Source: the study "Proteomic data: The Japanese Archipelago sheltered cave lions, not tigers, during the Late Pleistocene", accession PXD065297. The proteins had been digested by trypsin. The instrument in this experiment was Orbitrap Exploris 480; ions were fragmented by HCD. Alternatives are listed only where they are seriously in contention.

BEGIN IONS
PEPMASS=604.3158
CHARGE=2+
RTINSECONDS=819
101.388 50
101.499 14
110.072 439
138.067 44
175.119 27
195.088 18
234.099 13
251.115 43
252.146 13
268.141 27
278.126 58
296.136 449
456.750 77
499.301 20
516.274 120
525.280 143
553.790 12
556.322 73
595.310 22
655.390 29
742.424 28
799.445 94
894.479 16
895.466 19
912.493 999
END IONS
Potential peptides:
1. TGHP[+15.9949]GSVGPAGVR (probable)
Modifications: oxidation on P4; Theoretical neutral mass: 1206.6105 Da; Error: +5.4 ppm; Backbone bonds with an ion: 9 of 12; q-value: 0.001; Measured neutral mass: 1206.617 Da
Interpreted peaks: [(110.072, "immonium H"), (175.119, "y1"), (195.088, "int. GH"), (251.115, "int. HP[+15.9949]"), (268.141, "a3"), (278.126, "b3-H2O"), (296.136, "b3"), (456.750, "y10 2+"), (499.301, "y5"), (516.274, "y11-H2O 2+"), (525.280, "y11 2+"), (553.790, "y12 2+"), (556.322, "y6"), (595.310, "precursor-H2O 2+"), (655.390, "y7"), (742.424, "y8"), (799.445, "y9"), (894.479, "y10-H2O"), (895.466, "y10-NH3"), (912.493, "y10")]